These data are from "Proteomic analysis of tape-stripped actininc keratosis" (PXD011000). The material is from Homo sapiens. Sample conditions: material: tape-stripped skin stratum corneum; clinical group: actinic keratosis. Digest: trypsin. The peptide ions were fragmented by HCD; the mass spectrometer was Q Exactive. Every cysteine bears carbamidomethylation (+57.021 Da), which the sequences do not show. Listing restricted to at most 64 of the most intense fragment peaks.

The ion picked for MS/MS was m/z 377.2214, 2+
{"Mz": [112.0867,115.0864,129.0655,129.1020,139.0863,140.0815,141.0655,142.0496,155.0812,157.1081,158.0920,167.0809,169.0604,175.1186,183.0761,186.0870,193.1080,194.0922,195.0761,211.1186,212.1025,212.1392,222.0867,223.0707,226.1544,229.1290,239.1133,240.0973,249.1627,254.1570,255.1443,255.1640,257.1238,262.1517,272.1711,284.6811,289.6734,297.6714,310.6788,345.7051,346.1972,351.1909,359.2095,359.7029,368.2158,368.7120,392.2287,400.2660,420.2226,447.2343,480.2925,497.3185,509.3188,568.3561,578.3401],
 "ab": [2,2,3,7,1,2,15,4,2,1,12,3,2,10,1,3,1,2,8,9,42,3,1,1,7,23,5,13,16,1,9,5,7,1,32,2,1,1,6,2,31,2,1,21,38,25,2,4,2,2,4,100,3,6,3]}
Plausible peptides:
1. QGAPKPR - secure, 98%
Modified residues: none
Formula: C32H56N12O9
Monoisotopic mass: 752.4293 Da
Share of listed intensity explained: 63%
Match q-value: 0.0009
Source protein: Pre-mRNA-splicing factor SYF1 (XAB2, Q9HCS7)
Protein positions: 46-52
Taxon: Homo sapiens
Order not shown by the fragments: Q1-G2
Peak identities: immonium R-17 (112.09), GA internal (129.07), y_1-18 (157.11), a_2 (158.09), b_2-17 (169.06), y_1 (175.12), b_2 (186.09), PK internal (226.15), a_3 (229.13), b_3-18 (239.11), b_3-17 (240.10), y_4(2+) (249.16), y_2-17 (255.14), b_3 (257.12), y_2 (272.17), y_5(2+) (284.68), prec-18(2+) (368.22), prec-17(2+) (368.71), y_3 (400.27), y_4-17 (480.29), y_4 (497.32), y_5 (568.36)